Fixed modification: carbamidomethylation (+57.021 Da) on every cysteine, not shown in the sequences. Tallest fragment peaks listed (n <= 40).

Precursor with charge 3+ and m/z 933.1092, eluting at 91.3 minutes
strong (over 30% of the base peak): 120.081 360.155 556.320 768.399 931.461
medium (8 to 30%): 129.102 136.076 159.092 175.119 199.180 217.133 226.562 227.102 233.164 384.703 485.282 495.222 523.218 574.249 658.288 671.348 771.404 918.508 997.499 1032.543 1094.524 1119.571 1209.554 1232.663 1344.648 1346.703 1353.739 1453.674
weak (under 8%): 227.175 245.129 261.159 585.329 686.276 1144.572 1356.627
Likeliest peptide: IIDKDWPEFAEPFDYYPDAPNVR (99%)
Molecular formula: C132H181N29O39; Calculated monoisotopic mass: 2796.3071 Da; Precursor error: -0.5 ppm; Cleavages seen: 15 of 22; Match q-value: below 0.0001; From protein: sucrose-phosphate synthase (Ferpe_0508, H9UAV3); Specificity: one end was not made by the enzyme; Order not fixed by the main ion series: D3-D5, P7-E8, A10-E11, P20-V22
Peak labels:
  120.081 immonium F
  136.076 immonium Y
  159.092 immonium W
  175.119 y1+
  199.180 a2+
  217.133 PF-CO internal
  227.102 PE internal
  227.175 b2+
  245.129 PF internal
  360.155 PFD internal
  384.703 y7++
  485.282 y4+
  495.222 PDAPN internal
  523.218 PFDY internal
  556.320 y5+
  574.249 PEFAE internal
  585.329 b5+
  671.348 y6+
  768.399 y7+
  771.404 b6+
  931.461 y8+
  997.499 b8+
  1094.524 y9+
  1144.572 b9+
  1209.554 y10+
  1344.648 b11+
  1356.627 y11+
  1453.674 y12+

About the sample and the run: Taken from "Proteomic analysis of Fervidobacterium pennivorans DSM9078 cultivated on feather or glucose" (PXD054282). The sample comes from Fervidobacterium pennivorans DSM 9078. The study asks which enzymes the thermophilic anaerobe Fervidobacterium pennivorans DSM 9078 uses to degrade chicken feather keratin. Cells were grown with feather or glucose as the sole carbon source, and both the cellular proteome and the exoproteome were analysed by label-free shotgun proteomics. Sample details: strain: DSM 9078; genome: CP003260. Digestion was done with trypsin. Instrument for these spectra: Orbitrap Exploris 480.